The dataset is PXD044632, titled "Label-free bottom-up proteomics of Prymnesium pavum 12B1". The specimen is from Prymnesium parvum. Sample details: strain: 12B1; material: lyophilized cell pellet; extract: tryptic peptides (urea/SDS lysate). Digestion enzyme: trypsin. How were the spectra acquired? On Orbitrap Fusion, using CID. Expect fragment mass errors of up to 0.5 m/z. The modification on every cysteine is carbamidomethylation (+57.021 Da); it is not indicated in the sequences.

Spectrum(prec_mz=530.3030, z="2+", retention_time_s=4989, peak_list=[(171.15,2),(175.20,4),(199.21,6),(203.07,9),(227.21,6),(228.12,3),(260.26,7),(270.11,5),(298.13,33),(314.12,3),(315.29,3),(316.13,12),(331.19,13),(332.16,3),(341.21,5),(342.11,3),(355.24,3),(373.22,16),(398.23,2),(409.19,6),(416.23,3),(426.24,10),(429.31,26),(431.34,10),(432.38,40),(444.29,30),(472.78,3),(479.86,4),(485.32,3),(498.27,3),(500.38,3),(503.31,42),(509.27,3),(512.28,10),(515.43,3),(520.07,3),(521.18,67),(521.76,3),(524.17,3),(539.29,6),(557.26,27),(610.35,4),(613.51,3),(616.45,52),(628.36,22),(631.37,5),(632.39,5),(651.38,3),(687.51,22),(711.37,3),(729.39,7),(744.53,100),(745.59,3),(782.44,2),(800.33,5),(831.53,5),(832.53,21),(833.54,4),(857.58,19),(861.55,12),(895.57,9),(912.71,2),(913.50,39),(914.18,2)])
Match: DSLGALATAIK
Certainty: high
Precursor error: -5.4 ppm
Cleavages seen: 10 of 10
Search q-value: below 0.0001
Protein: ABC transporter domain-containing protein (AB1Y20_005507, A0AB34J6F6)
Order taken from the database: none
Peak assignments:
a2	175.20
b2	203.07
y2	260.26
b3-18	298.13
b3	316.13
y3	331.19
b4-18	355.24
b4	373.22
a5	416.23
b5-18	426.24
y9^2	429.31
y4	432.38
b5	444.29
y10^2	472.78
y5-18	485.32
y5	503.31
prec-18^2	521.18
b6-18	539.29
b6	557.26
b7-18	610.35
y6	616.45
b7	628.36
y7	687.51
b8-18	711.37
b8	729.39
y8	744.53
y8+i	745.59
b9-18	782.44
y9	857.58
b10-18	895.57
b10	913.50